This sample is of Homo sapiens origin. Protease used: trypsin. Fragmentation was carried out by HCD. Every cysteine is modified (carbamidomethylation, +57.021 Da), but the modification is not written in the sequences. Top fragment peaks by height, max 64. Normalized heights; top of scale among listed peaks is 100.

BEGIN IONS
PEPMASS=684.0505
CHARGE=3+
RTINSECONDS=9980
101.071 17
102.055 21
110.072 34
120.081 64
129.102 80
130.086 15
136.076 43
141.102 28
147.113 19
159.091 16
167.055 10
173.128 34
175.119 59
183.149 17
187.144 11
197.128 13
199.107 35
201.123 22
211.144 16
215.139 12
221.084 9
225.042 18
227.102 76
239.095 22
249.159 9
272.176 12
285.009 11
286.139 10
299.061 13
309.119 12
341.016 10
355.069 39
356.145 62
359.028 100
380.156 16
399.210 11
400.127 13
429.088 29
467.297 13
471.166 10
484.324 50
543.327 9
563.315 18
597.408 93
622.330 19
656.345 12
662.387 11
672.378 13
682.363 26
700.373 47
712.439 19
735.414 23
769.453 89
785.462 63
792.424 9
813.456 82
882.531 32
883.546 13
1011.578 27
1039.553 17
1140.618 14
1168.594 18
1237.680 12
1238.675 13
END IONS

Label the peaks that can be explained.
175.119: y1 | 484.324: y4 | 597.408: y5 | 712.439: y6 | 769.453: y7 | 1011.578: y9 | 1140.618: y10 | 1237.680: y11 | 399.210: b3 | 700.373: b6 | 813.456: b7 | 1039.553: b9 | 1168.594: b10 | 467.297: y4-NH3 | 682.363: b6-H2O | 672.378: a6 | 785.462: a7 | 286.139: int LGD | 356.145: int PEE | 101.071: imm(Q) | 102.055: imm(E) | 1238.675: y11 isotope

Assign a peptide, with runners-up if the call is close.
1. RNQLSTLPEELGDLPLVR [99%]

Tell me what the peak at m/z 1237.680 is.
You are looking at y11 at m/z 1237.680, which corresponds to the last 11 residues (PEELGDLPLVR), charge 1+.

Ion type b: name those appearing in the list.
b3, b6, b7, b9 and b10.

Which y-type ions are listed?
y1, y4, y5, y6, y7, y9, y10 and y11.

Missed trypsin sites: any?
1; cleavage was missed after R1.